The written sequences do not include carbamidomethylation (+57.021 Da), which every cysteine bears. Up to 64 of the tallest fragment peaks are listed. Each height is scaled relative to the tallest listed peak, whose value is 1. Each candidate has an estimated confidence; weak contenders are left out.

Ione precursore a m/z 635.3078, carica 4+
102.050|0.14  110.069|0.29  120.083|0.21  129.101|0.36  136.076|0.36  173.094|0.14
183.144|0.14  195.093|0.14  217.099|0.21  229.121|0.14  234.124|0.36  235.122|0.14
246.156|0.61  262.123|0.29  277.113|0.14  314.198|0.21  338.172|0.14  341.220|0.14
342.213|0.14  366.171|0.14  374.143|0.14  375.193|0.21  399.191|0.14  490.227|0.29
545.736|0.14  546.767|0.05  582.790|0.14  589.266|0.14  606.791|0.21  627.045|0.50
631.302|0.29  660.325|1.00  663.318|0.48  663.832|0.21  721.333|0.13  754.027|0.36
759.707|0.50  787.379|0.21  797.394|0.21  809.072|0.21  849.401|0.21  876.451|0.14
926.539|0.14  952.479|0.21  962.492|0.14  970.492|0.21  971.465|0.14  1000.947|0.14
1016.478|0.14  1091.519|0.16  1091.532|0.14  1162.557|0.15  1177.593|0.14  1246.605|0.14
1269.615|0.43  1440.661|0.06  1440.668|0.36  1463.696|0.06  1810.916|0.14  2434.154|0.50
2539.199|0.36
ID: NFESHLIEKDYAFFHGLDEAR
P(correct): 0.99
Elemental formula: C116H164N30O35 | Error: +1.8 ppm | Intensity explained: 44% | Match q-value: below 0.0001 | Neutral mass: 2537.202 Da | Order not fixed by the main ion series: N1-F2, E3-H5, E8-K9, G16-L17, A20-R21
Interpreted peaks:
mz,ion
110.069,imm H
120.083,imm F
136.076,imm Y
234.124,a2
246.156,y2
262.123,b2
375.193,y3
399.191,y7²⁺
490.227,y4
660.325,y6
663.318,y11²⁺
759.707,y19³⁺
797.394,y7
849.401,y14²⁺
962.492,y16²⁺
1016.478,b17-NH3²⁺
1091.532,y9
1162.557,y10
1269.615,prec²⁺
1440.661,y12

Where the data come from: Conditions of this sample: organism: Schwanniomyces etchellsii; strain: CECT 11406; material: yeast cells. The digesting enzyme was trypsin. MS instrument: TripleTOF 6600+.